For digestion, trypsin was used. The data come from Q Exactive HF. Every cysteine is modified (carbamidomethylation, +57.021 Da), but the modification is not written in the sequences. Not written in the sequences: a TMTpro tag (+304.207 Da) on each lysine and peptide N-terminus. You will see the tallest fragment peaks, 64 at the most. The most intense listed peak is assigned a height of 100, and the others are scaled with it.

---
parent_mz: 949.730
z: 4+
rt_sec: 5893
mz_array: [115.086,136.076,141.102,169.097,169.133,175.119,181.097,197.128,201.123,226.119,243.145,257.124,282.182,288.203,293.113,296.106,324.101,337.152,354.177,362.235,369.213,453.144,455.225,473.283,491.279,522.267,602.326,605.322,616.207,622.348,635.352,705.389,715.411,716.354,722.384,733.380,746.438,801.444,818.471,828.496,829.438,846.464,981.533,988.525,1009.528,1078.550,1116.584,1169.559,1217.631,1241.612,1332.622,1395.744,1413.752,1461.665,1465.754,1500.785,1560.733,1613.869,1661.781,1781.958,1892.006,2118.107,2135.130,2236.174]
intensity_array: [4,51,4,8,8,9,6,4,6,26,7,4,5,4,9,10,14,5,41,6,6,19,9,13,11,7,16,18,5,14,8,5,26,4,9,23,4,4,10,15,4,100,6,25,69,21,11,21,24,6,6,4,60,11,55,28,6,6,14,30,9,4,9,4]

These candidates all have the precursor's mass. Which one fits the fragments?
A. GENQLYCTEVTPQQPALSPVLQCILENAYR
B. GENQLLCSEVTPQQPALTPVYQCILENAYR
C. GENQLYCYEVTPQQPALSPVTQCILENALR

(C)

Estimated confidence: confident, 99%
What each peak is:
136.076 immonium Y
141.102 int(PA-28)
169.097 int(PA)
169.133 int(PV-28)
175.119 y1
197.128 int(PV)
201.123 int(VT)
226.119 int(PQ)
257.124 int(QQ)
282.182 int(PAL)
288.203 y2
293.113 int(YE)
296.106 int(YC-28)
324.101 int(YC)
354.177 int(PQQ)
362.235 b1
369.213 int(PALS)
453.144 int(CYE)
455.225 int(TPQQ)
473.283 y4
491.279 b2
522.267 int(PQQPA)
602.326 y5
605.322 b3
616.207 int(YCYE)
635.352 int(PQQPAL)
705.389 a4
715.411 y6
716.354 b4-17
733.380 b4
818.471 a5
828.496 y7
829.438 b5-17
846.464 b5
981.533 a6
988.525 y8
1009.528 b6
1116.584 y9
1169.559 b7
1217.631 y10
1332.622 b8
1395.744 y12-18
1413.752 y12
1461.665 b9
1500.785 y13
1560.733 b10
1613.869 y14
1661.781 b11
1781.958 y16
1892.006 y17-18
2118.107 y19-17
2135.130 y19
2236.174 y20